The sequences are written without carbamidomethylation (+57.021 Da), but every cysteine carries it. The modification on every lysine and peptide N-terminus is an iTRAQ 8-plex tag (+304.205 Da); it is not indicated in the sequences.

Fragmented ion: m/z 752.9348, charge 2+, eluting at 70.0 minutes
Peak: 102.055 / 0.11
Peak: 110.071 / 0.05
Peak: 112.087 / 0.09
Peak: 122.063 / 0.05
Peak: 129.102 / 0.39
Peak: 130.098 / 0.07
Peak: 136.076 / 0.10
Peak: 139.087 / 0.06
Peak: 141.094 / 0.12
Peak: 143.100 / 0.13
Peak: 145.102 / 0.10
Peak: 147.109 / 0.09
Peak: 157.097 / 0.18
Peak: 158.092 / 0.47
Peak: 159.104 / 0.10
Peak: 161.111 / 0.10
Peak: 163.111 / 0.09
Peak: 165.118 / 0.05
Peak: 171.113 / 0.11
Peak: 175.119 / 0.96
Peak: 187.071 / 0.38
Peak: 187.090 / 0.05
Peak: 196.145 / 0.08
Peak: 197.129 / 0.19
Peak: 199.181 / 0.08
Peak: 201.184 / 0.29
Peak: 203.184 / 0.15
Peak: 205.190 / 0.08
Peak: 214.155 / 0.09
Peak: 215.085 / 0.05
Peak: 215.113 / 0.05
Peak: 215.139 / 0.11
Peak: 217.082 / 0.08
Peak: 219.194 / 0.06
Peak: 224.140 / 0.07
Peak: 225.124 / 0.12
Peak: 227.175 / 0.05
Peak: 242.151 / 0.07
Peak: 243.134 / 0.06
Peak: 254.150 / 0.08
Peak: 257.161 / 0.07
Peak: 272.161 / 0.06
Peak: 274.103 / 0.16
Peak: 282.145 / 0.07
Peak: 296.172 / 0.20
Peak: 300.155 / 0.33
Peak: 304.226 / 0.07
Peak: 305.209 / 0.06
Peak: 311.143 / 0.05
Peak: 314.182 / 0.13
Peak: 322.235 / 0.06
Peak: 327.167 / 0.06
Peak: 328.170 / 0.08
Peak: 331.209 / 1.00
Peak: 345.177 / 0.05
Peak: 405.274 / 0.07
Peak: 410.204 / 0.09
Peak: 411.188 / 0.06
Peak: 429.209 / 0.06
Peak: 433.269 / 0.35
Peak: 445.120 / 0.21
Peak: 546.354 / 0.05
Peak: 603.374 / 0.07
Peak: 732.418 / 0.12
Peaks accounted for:
imm. E 102.055
imm. R-NH3 112.087
y1-NH3 158.092
y1 175.119
y2-NH3 257.161
int. TDG 274.103
int. LGE-H2O 282.145
int. LGE 300.155
cleaved tag 305.209
y3-NH3 314.182
y3 331.209
a1 405.274
y4-NH3 429.209
b1 433.269
b2 546.354
b3 603.374
b4 732.418
Top candidate: QLGELLTDGVR
Certainty: near certain
PTMs: only the fixed ones; Molecular formula: C58[13C]7H113N18[15N]O21; Theoretical neutral mass: 1503.8564 Da; Mass error: -0.9 ppm; Intensity explained: 46%; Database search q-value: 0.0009; Source protein: Interferon regulatory factor 2 binding protein 1 (Irf2bp1, D4AAZ8); Position in protein: 329-339; Residues the ladder does not order: L5-D8, G9-V10

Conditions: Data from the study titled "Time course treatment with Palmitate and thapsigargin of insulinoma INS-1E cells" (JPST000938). Sample from Rattus rattus. Experimental condition: material: INS-1E insulinoma cells; strain: INS-1E. The peptides result from digestion with trypsin. The spectra come from LTQ Orbitrap Velos, and fragmentation was by HCD.